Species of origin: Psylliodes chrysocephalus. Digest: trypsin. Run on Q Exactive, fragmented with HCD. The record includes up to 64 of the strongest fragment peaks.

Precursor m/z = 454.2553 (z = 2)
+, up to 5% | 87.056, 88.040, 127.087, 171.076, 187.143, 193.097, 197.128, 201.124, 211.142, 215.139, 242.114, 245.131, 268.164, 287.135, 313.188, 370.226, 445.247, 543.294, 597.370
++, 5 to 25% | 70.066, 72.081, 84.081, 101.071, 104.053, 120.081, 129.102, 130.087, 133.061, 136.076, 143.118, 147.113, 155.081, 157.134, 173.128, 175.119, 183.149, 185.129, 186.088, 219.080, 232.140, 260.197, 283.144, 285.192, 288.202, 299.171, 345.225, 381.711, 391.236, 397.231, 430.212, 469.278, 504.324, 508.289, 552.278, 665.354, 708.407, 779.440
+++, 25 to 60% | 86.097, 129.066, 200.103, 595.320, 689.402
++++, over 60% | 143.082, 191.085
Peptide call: GAALSYLGR
Probability correct: 0.99
Monoisotopic mass: 906.4923 Da; Intensity explained: 33%; Bond coverage: 7 of 8; Residues the ladder does not order: G1-A2
Fragment ions: 86.097 L/I immonium, 101.071 a2, 129.066 b2, 136.076 Y immonium, 175.119 y1, 200.103 b3, 232.140 y2, 285.192 a4, 313.188 b4, 345.225 y3, 381.711 y7-NH3++, 445.247 precursor-H2O++, 508.289 y4, 595.320 y5, 708.407 y6, 779.440 y7